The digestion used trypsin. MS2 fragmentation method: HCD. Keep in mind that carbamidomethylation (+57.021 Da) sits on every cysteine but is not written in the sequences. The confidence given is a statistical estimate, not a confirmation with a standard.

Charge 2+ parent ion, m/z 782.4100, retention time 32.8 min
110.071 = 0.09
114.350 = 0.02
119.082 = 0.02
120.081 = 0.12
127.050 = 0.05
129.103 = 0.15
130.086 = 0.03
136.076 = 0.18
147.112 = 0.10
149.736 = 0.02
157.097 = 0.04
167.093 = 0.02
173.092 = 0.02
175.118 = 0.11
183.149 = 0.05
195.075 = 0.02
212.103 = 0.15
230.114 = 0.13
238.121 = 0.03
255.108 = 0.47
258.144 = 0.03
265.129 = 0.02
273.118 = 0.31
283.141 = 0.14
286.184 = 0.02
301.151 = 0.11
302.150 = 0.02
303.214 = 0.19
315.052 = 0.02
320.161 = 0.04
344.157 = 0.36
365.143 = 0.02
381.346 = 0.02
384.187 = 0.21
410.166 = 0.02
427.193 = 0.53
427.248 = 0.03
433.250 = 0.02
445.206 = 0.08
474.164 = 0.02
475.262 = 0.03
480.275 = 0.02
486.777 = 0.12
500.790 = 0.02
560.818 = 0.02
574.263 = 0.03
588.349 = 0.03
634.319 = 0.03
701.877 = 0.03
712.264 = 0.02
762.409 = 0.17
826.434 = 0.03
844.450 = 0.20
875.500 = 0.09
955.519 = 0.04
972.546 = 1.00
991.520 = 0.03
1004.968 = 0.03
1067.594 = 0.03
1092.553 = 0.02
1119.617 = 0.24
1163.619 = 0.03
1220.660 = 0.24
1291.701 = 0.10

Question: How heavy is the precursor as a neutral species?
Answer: With 1.00728 as the proton mass, (m/z − 1.00728) × 2 = 1562.805 Da.

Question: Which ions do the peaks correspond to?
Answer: {"120.081": "Imm-F", "129.103": "y1-H2O", "130.086": "y1-NH3", "147.112": "y1", "173.092": "internal-AT", "255.108": "b2-H2O", "258.144": "internal-SLG", "273.118": "b2", "283.141": "internal-QAT-H2O", "286.184": "y2-NH3", "301.151": "internal-QAT", "302.150": "internal-ATF-H2O", "303.214": "y2", "320.161": "internal-ATF", "344.157": "b3", "427.193": "b4-H2O", "445.206": "b4", "475.262": "y4", "486.777": "y9²⁺", "574.263": "b5-H2O", "588.349": "y5", "701.877": "y13-NH3²⁺", "762.409": "y7", "875.500": "y8", "955.519": "y9-NH3", "972.546": "y9", "1119.617": "y10", "1220.660": "y11", "1291.701": "y12"}

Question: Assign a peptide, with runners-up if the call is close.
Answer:
* [+43.0058]-TQATFPISSLGDRK | very high, 99%

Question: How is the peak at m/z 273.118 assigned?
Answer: At m/z 273.118 the ion is b2, which denotes the first 2 residues (TQ), charge 1+.

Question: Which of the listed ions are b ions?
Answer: b2, b3 and b4.

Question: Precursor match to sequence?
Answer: Since the calculated m/z is 782.4099, the error works out to +0.1 ppm.

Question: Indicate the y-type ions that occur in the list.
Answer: y1, y2, y4, y5, y7, y8, y9, y10, y11 and y12.